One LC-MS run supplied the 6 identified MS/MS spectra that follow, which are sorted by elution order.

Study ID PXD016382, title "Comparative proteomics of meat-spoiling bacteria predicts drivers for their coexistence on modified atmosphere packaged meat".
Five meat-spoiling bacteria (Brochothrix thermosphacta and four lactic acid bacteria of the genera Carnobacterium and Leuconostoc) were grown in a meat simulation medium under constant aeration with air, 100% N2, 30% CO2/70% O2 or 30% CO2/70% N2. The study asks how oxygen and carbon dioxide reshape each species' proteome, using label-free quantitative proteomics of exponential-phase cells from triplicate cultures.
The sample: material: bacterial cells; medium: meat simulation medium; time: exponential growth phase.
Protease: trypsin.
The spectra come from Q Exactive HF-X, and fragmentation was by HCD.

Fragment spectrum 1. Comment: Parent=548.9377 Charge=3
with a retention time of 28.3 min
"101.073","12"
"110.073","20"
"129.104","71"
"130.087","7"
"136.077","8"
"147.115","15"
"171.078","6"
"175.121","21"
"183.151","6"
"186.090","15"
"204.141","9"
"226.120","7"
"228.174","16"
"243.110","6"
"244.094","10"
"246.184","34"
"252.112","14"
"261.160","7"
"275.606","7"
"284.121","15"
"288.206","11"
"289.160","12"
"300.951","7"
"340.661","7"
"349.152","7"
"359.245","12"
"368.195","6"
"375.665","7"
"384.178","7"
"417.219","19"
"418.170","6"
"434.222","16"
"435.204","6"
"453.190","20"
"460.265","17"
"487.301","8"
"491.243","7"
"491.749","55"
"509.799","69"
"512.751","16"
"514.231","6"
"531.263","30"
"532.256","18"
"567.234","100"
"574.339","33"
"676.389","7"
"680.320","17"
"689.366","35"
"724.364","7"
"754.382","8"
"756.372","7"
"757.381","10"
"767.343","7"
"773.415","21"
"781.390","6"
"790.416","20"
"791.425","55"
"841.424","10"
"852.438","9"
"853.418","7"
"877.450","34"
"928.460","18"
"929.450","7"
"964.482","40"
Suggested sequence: HNSNNLSSTDSQALR via the M+1 peak (0.99)
PTMs: none
Molecular formula: C64H106N24O27
Monoisotopic mass: 1642.7659 Da
Share of listed intensity explained: 44%
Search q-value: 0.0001
Measured neutral mass: 1643.791 Da (M+1 peak)
Fragment assignments:
"101.073","12" [immonium Q]
"110.073","20" [immonium H]
"129.104","71" [?]
"130.087","7" [?]
"136.077","8" [?]
"147.115","15" [?]
"171.078","6" [?]
"175.121","21" [y1]
"183.151","6" [?]
"186.090","15" [?]
"204.141","9" [?]
"226.120","7" [?]
"228.174","16" [?]
"243.110","6" [?]
"244.094","10" [?]
"246.184","34" [?]
"252.112","14" [b2]
"261.160","7" [?]
"275.606","7" [b5-NH3++]
"284.121","15" [b5++]
"288.206","11" [y2]
"289.160","12" [?]
"300.951","7" [?]
"340.661","7" [b6++]
"349.152","7" [?]
"359.245","12" [y3]
"368.195","6" [?]
"375.665","7" [b7-NH3++]
"384.178","7" [b7++]
"417.219","19" [?]
"418.170","6" [?]
"434.222","16" [?]
"435.204","6" [?]
"453.190","20" [b4]
"460.265","17" [?]
"487.301","8" [y4]
"491.243","7" [?]
"491.749","55" [?]
"509.799","69" [?]
"512.751","16" [?]
"514.231","6" [?]
"531.263","30" [?]
"532.256","18" [?]
"567.234","100" [b5]
"574.339","33" [y5]
"676.389","7" [?]
"680.320","17" [b6]
"689.366","35" [y6]
"724.364","7" [?]
"754.382","8" [?]
"756.372","7" [?]
"757.381","10" [?]
"767.343","7" [?]
"773.415","21" [?]
"781.390","6" [?]
"790.416","20" [y7]
"791.425","55" [y7 13C]
"841.424","10" [?]
"852.438","9" [?]
"853.418","7" [?]
"877.450","34" [y8]
"928.460","18" [?]
"929.450","7" [?]
"964.482","40" [y9]

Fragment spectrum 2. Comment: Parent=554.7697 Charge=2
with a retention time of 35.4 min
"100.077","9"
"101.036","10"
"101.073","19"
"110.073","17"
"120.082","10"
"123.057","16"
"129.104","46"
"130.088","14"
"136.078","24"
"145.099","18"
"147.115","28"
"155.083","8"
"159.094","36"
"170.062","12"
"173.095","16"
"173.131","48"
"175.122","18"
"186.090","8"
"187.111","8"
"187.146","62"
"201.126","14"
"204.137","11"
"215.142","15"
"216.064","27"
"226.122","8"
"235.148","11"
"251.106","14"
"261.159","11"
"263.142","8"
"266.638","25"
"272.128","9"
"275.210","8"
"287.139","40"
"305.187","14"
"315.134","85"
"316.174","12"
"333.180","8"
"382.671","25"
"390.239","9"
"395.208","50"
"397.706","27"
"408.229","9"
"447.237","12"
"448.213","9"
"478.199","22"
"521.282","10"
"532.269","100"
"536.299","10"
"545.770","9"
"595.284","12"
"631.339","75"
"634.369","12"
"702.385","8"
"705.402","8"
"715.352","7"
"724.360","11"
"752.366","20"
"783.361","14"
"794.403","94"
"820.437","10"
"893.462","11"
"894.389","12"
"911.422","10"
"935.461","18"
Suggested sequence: [Carbamyl]-GDVYVHGYR (0.90)
PTMs: carbamylation on the N-terminus
Molecular formula: C49H69N15O15
Monoisotopic mass: 1107.5098 Da
Share of listed intensity explained: 48%
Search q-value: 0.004
Measured neutral mass: 1107.525 Da
Fragment assignments:
"100.077","9" [?]
"101.036","10" [b1]
"101.073","19" [?]
"110.073","17" [immonium H]
"120.082","10" [?]
"123.057","16" [?]
"129.104","46" [?]
"130.088","14" [?]
"136.078","24" [immonium Y]
"145.099","18" [?]
"147.115","28" [?]
"155.083","8" [?]
"159.094","36" [?]
"170.062","12" [?]
"173.095","16" [?]
"173.131","48" [?]
"175.122","18" [y1]
"186.090","8" [?]
"187.111","8" [?]
"187.146","62" [?]
"201.126","14" [?]
"204.137","11" [?]
"215.142","15" [?]
"216.064","27" [b2]
"226.122","8" [?]
"235.148","11" [internal VY-CO]
"251.106","14" [?]
"261.159","11" [?]
"263.142","8" [internal VY]
"266.638","25" [y4++]
"272.128","9" [?]
"275.210","8" [?]
"287.139","40" [a3]
"305.187","14" [?]
"315.134","85" [b3]
"316.174","12" [y5++]
"333.180","8" [?]
"382.671","25" [?]
"390.239","9" [?]
"395.208","50" [y3]
"397.706","27" [y6++]
"408.229","9" [?]
"447.237","12" [y7++]
"448.213","9" [?]
"478.199","22" [b4]
"521.282","10" [?]
"532.269","100" [y4]
"536.299","10" [?]
"545.770","9" [?]
"595.284","12" [?]
"631.339","75" [y5]
"634.369","12" [?]
"702.385","8" [?]
"705.402","8" [?]
"715.352","7" [?]
"724.360","11" [?]
"752.366","20" [?]
"783.361","14" [?]
"794.403","94" [y6]
"820.437","10" [?]
"893.462","11" [?]
"894.389","12" [?]
"911.422","10" [?]
"935.461","18" [?]

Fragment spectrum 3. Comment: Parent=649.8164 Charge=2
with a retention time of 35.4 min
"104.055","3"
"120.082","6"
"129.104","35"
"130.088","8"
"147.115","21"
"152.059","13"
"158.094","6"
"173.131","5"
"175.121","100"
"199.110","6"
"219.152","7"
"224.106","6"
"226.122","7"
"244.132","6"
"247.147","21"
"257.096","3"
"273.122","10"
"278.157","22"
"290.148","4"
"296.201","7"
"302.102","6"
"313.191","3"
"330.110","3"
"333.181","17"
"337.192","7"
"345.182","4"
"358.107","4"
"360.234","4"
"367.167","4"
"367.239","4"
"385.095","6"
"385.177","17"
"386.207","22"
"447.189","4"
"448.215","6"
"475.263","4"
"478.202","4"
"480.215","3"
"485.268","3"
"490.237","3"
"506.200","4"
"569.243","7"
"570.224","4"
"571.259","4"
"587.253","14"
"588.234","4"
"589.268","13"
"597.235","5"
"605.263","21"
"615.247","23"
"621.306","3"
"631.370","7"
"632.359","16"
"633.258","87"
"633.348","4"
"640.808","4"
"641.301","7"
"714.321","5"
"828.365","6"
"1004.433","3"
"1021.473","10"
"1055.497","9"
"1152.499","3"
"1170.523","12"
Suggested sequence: KN[Deamidated]NINSFSDMK (0.99)
PTMs: deamidation on N2
Molecular formula: C54H87N15O20S
Monoisotopic mass: 1297.5973 Da
Share of listed intensity explained: 24%
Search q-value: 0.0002
Measured neutral mass: 1297.618 Da
Fragment assignments:
"104.055","3" [immonium M]
"120.082","6" [immonium F]
"129.104","35" [y1-H2O]
"130.088","8" [y1-NH3]
"147.115","21" [y1]
"152.059","13" [?]
"158.094","6" [?]
"173.131","5" [?]
"175.121","100" [?]
"199.110","6" [?]
"219.152","7" [?]
"224.106","6" [?]
"226.122","7" [b2-H2O]
"244.132","6" [b2]
"247.147","21" [?]
"257.096","3" [?]
"273.122","10" [?]
"278.157","22" [y2]
"290.148","4" [?]
"296.201","7" [?]
"302.102","6" [?]
"313.191","3" [?]
"330.110","3" [?]
"333.181","17" [?]
"337.192","7" [?]
"345.182","4" [?]
"358.107","4" [?]
"360.234","4" [?]
"367.167","4" [?]
"367.239","4" [?]
"385.095","6" [?]
"385.177","17" [?]
"386.207","22" [?]
"447.189","4" [?]
"448.215","6" [?]
"475.263","4" [?]
"478.202","4" [?]
"480.215","3" [y4]
"485.268","3" [?]
"490.237","3" [?]
"506.200","4" [?]
"569.243","7" [?]
"570.224","4" [?]
"571.259","4" [?]
"587.253","14" [?]
"588.234","4" [?]
"589.268","13" [?]
"597.235","5" [?]
"605.263","21" [?]
"615.247","23" [?]
"621.306","3" [?]
"631.370","7" [?]
"632.359","16" [?]
"633.258","87" [?]
"633.348","4" [?]
"640.808","4" [parent-H2O++]
"641.301","7" [parent-NH3++]
"714.321","5" [y6]
"828.365","6" [y7]
"1004.433","3" [?]
"1021.473","10" [b9]
"1055.497","9" [y9]
"1152.499","3" [?]
"1170.523","12" [y10]

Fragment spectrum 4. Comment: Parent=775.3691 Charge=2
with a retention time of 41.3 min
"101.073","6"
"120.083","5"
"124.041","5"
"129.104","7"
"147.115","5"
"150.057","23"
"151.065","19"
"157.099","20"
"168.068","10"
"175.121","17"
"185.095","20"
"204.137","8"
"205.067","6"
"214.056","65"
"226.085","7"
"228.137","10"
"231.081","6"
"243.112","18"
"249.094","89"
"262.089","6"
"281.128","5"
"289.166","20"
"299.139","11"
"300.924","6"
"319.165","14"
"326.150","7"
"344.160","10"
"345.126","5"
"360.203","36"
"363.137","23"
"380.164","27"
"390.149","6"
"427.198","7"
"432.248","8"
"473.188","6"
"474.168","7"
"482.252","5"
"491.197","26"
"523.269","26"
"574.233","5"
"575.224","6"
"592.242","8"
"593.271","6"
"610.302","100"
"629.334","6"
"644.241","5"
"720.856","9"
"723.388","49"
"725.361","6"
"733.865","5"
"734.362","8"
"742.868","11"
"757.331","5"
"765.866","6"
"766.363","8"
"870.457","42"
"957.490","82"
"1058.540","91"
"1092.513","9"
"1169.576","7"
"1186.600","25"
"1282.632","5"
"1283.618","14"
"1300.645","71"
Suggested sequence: TM[Oxidation]NQTSFISYANR via the M+1 peak (0.99)
PTMs: oxidation on M2
Molecular formula: C65H101N19O23S
Monoisotopic mass: 1547.7038 Da
Share of listed intensity explained: 75%
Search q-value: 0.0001
Measured neutral mass: 1548.724 Da (M+1 peak)
Fragment assignments:
"101.073","6" [immonium Q]
"120.083","5" [immonium F]
"124.041","5" [?]
"129.104","7" [?]
"147.115","5" [?]
"150.057","23" [?]
"151.065","19" [?]
"157.099","20" [?]
"168.068","10" [?]
"175.121","17" [y1]
"185.095","20" [b2-CH4SO]
"204.137","8" [?]
"205.067","6" [?]
"214.056","65" [?]
"226.085","7" [?]
"228.137","10" [?]
"231.081","6" [b2-H2O]
"243.112","18" [internal NQ]
"249.094","89" [b2]
"262.089","6" [internal M[Oxidation]N]
"281.128","5" [?]
"289.166","20" [y2]
"299.139","11" [b3-CH4SO]
"300.924","6" [?]
"319.165","14" [?]
"326.150","7" [internal NQT-H2O]
"344.160","10" [internal NQT]
"345.126","5" [b3-H2O]
"360.203","36" [y3]
"363.137","23" [b3]
"380.164","27" [?]
"390.149","6" [internal M[Oxidation]NQ]
"427.198","7" [b4-CH4SO]
"432.248","8" [?]
"473.188","6" [b4-H2O]
"474.168","7" [b4-NH3]
"482.252","5" [?]
"491.197","26" [b4]
"523.269","26" [y4]
"574.233","5" [b5-H2O]
"575.224","6" [b5-NH3]
"592.242","8" [b5]
"593.271","6" [y5-NH3]
"610.302","100" [y5]
"629.334","6" [?]
"644.241","5" [?]
"720.856","9" [?]
"723.388","49" [y6]
"725.361","6" [?]
"733.865","5" [?]
"734.362","8" [?]
"742.868","11" [parent-CH4SO++]
"757.331","5" [?]
"765.866","6" [parent-H2O++]
"766.363","8" [parent-H2O++ 13C]
"870.457","42" [y7]
"957.490","82" [y8]
"1058.540","91" [y9]
"1092.513","9" [?]
"1169.576","7" [y10-NH3]
"1186.600","25" [y10]
"1282.632","5" [y11-H2O]
"1283.618","14" [y11-NH3]
"1300.645","71" [y11]

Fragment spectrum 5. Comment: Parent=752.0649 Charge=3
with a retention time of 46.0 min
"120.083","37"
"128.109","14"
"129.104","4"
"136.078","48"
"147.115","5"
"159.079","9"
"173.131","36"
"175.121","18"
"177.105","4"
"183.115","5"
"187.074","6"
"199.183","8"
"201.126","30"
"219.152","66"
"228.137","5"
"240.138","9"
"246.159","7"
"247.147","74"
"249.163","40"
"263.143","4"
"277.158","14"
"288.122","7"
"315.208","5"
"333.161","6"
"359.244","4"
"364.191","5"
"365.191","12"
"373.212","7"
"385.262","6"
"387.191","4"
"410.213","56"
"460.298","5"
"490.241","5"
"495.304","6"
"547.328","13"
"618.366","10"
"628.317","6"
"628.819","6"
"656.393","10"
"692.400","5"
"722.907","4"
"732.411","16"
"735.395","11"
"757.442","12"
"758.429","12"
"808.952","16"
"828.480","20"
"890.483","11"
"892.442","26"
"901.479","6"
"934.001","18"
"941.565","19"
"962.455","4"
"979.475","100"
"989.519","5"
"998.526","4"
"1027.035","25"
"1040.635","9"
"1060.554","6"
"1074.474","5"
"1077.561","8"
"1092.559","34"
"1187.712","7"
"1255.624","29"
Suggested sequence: VTGESYTAEQFVIATGQRPAK via the M+1 peak (0.99)
PTMs: none
Molecular formula: C99H157N27O33
Monoisotopic mass: 2252.1437 Da
Share of listed intensity explained: 36%
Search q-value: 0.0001
Measured neutral mass: 2253.173 Da (M+1 peak)
Fragment assignments:
"120.083","37" [immonium F]
"128.109","14" [?]
"129.104","4" [y1-H2O]
"136.078","48" [immonium Y]
"147.115","5" [y1]
"159.079","9" [?]
"173.131","36" [a2]
"175.121","18" [?]
"177.105","4" [?]
"183.115","5" [b2-H2O]
"187.074","6" [?]
"199.183","8" [?]
"201.126","30" [b2]
"219.152","66" [?]
"228.137","5" [?]
"240.138","9" [b3-H2O]
"246.159","7" [?]
"247.147","74" [?]
"249.163","40" [?]
"263.143","4" [?]
"277.158","14" [?]
"288.122","7" [internal TGE]
"315.208","5" [y3]
"333.161","6" [?]
"359.244","4" [?]
"364.191","5" [?]
"365.191","12" [?]
"373.212","7" [?]
"385.262","6" [?]
"387.191","4" [b4]
"410.213","56" [?]
"460.298","5" [?]
"490.241","5" [?]
"495.304","6" [?]
"547.328","13" [?]
"618.366","10" [?]
"628.317","6" [?]
"628.819","6" [?]
"656.393","10" [y6]
"692.400","5" [?]
"722.907","4" [y13++]
"732.411","16" [?]
"735.395","11" [?]
"757.442","12" [y7]
"758.429","12" [y14++]
"808.952","16" [y15++]
"828.480","20" [y8]
"890.483","11" [y16++]
"892.442","26" [?]
"901.479","6" [?]
"934.001","18" [y17++]
"941.565","19" [y9]
"962.455","4" [?]
"979.475","100" [?]
"989.519","5" [y18-H2O++]
"998.526","4" [y18++]
"1027.035","25" [y19++]
"1040.635","9" [y10]
"1060.554","6" [?]
"1074.474","5" [?]
"1077.561","8" [y20++]
"1092.559","34" [?]
"1187.712","7" [y11]
"1255.624","29" [?]

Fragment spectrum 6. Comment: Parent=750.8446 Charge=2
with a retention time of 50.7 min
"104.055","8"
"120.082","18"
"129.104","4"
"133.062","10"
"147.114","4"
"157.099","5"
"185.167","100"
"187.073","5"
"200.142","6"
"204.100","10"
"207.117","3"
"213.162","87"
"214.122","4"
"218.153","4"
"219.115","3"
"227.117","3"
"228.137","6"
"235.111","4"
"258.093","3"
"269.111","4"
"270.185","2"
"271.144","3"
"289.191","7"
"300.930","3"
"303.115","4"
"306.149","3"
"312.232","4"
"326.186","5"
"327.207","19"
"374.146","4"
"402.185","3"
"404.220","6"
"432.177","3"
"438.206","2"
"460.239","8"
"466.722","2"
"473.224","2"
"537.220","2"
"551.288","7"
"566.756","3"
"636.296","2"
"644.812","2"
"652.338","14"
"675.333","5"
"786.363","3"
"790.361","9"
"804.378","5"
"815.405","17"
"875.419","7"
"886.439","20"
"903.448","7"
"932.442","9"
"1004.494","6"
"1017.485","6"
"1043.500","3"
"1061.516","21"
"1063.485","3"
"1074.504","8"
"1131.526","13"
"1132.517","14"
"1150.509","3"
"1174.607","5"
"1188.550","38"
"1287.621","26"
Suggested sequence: MHYASTLAGMSFAN (0.98)
PTMs: none
Molecular formula: C65H97N17O20S2
Monoisotopic mass: 1499.6537 Da
Share of listed intensity explained: 17%
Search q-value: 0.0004
Measured neutral mass: 1499.675 Da
Fragment assignments:
"104.055","8" [immonium M]
"120.082","18" [immonium F]
"129.104","4" [?]
"133.062","10" [y1]
"147.114","4" [?]
"157.099","5" [?]
"185.167","100" [?]
"187.073","5" [y2-NH3]
"200.142","6" [?]
"204.100","10" [y2]
"207.117","3" [?]
"213.162","87" [?]
"214.122","4" [?]
"218.153","4" [?]
"219.115","3" [?]
"227.117","3" [?]
"228.137","6" [?]
"235.111","4" [?]
"258.093","3" [?]
"269.111","4" [b2]
"270.185","2" [?]
"271.144","3" [?]
"289.191","7" [?]
"300.930","3" [?]
"303.115","4" [?]
"306.149","3" [?]
"312.232","4" [?]
"326.186","5" [?]
"327.207","19" [?]
"374.146","4" [?]
"402.185","3" [?]
"404.220","6" [?]
"432.177","3" [b3]
"438.206","2" [y4]
"460.239","8" [?]
"466.722","2" [b9++]
"473.224","2" [?]
"537.220","2" [?]
"551.288","7" [?]
"566.756","3" [b11-H2O++]
"636.296","2" [?]
"644.812","2" [?]
"652.338","14" [?]
"675.333","5" [?]
"786.363","3" [b7-H2O]
"790.361","9" [?]
"804.378","5" [b7]
"815.405","17" [?]
"875.419","7" [b8]
"886.439","20" [?]
"903.448","7" [?]
"932.442","9" [b9]
"1004.494","6" [?]
"1017.485","6" [?]
"1043.500","3" [?]
"1061.516","21" [?]
"1063.485","3" [b10]
"1074.504","8" [?]
"1131.526","13" [?]
"1132.517","14" [b11-H2O]
"1150.509","3" [b11]
"1174.607","5" [?]
"1188.550","38" [?]
"1287.621","26" [?]